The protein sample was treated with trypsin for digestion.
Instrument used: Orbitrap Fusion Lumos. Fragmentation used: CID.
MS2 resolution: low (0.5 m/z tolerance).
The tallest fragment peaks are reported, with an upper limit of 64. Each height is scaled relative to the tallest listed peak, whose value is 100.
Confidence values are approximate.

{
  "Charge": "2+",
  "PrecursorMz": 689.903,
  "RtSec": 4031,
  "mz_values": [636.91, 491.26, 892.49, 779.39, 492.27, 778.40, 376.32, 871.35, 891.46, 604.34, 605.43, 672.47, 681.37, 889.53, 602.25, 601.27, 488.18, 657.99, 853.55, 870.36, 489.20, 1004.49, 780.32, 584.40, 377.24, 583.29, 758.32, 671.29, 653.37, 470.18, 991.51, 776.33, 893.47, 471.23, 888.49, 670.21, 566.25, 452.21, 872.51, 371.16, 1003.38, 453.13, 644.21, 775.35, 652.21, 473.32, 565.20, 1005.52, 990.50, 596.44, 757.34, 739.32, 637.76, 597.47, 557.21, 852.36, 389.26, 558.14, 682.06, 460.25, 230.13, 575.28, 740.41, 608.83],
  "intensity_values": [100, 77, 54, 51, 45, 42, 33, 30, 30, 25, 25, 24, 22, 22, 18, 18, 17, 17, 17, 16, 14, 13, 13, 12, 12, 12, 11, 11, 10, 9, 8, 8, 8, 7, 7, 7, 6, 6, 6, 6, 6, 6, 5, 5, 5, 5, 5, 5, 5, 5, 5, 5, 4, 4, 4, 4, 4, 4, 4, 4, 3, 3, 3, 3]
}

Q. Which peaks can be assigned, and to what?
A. [(376.32, "y1 +K(+229.16)"), (491.26, "y2 +D"), (604.34, "y3 +L"), (778.40, "y5 +SS"), (891.46, "y6 +I"), (990.50, "y7 +V"), (389.26, "b4"), (488.18, "b5 +V"), (601.27, "b6 +I"), (775.35, "b8 +SS"), (888.49, "b9 +L"), (1003.38, "b10 +D"), (473.32, "y2-H2O"), (371.16, "b4-H2O"), (470.18, "b5-H2O"), (583.29, "b6-H2O"), (757.34, "b8-H2O"), (870.36, "b9-H2O"), (460.25, "a5"), (377.24, "y1 M+1")]

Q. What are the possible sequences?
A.
#1 TSSLVISSLDK(+229.16) (99%)

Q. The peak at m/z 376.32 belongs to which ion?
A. m/z 376.32 is labelled y1, which refers to the last residue (K), charge 1+.